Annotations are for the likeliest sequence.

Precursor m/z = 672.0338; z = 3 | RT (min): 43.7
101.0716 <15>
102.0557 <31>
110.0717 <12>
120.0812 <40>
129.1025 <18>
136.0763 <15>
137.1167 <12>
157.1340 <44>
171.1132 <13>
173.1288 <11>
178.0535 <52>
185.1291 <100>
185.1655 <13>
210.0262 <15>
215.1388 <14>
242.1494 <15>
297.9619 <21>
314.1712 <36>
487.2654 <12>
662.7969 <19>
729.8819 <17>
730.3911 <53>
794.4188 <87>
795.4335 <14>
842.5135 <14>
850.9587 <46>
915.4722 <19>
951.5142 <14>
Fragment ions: 730.3911 y12++, 794.4188 y14++, 185.1291 b2, 314.1712 b3, 850.9587 b16++, 915.4722 b17++, 157.1340 a2, 171.1132 internal IG, 242.1494 internal IQ, 101.0716 imm. Q, 102.0557 imm. E
Rank 1: LAEIGAPIQGNR[Label:13C(6)15N(4)]EELVER[Label:13C(6)15N(4)] (confidence 0.85); something else (confidence 0.15)
Mods: a heavy SILAC label on R12 and a heavy SILAC label on R18
Formula: C73[13C]12H144N18[15N]8O29
Calculated mass: 2013.0758 Da
Precursor error: +1.9 ppm
Explained intensity: 60%
Cleavages seen: 6 of 17
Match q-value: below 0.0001
From protein: Splicing factor 3B subunit 2 (SF3B2, Q13435)
Residues: 36-53
Residues whose order the peaks leave open: L1-A2, G5-A6, P7-V16

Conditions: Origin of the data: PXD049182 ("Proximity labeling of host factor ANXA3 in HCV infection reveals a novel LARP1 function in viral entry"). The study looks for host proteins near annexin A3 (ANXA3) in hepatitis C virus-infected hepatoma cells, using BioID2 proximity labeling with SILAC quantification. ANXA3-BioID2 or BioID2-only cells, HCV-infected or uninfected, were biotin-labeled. Sample details: organism: Homo sapiens; hepatitis C virus; strain: Huh7.5; material: cell lysate streptavidin pull-down; extract: biotinylated proteins, streptavidin enrichment, in-gel trypsin digest. The proteins had been digested by trypsin. Mass spectrometer Q Exactive, fragmentation HCD.